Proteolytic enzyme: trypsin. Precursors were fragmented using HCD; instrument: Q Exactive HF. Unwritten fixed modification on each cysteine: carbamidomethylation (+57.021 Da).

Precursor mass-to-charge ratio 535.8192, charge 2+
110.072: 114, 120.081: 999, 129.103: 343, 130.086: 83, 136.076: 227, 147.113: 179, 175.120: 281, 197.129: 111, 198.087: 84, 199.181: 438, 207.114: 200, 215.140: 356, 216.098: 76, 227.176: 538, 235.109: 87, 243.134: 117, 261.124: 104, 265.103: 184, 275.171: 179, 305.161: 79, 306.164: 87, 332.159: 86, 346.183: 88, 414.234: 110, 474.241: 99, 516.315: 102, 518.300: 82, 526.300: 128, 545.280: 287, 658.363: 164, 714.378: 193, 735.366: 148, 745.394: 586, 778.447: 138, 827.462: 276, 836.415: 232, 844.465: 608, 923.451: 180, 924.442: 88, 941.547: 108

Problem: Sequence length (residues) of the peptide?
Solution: Length: 10 residues.

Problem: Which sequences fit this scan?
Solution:
* LLVSLAQGNR, 0.99

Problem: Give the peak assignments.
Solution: {"844.465": "y8", "745.394": "y7", "227.176": "b2", "199.181": "a2", "545.280": "y5", "175.120": "y1", "658.363": "y6", "474.241": "y4", "346.183": "y3"}

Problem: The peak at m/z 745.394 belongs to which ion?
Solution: What appears at m/z 745.394 is y7, namely the last 7 residues (SLAQGNR), charge 1+.

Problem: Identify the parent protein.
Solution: Annexin (anxa11a, B8A4V2), residues 358 to 367.

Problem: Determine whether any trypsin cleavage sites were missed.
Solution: Missed cleavages: none.

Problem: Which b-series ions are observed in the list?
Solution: b2.